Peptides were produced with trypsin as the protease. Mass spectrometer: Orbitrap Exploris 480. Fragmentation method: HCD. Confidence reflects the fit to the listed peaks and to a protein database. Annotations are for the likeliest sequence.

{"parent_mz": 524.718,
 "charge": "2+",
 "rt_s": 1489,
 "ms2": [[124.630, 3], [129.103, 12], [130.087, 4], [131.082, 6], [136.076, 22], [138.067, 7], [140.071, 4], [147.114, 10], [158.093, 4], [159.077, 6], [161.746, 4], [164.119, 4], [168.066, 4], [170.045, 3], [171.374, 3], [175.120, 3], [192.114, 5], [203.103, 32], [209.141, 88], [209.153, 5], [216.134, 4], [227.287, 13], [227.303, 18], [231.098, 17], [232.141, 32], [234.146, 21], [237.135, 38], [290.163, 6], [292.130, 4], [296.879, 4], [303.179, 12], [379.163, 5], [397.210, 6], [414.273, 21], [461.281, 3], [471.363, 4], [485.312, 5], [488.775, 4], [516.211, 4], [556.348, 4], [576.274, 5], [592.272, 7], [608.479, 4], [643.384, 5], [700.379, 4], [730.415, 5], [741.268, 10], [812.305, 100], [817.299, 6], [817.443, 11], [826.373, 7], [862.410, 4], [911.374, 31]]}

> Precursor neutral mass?
The m/z less the proton mass (1.00728), all multiplied by 2, is 1047.421 Da.

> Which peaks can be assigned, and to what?
y1 +R 175.120 | y2 +G 232.141 | y6 592.272 | y7 +C[Methylthio] 741.268 | y8 +A 812.305 | y9 +V 911.374 | b2 +HV 237.135 | b8 817.299 | y1-NH3 158.093 | b3-H2O 290.163 | a2 209.141 | precursor-NH3 2+ 516.211 | int(SA-CO) 131.082 | int(SA) 159.077

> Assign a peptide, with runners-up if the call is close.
{"HVAC[Methylthio]SSADGR": 0.99}

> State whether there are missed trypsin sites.
None present.

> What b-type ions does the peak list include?
b2 and b8.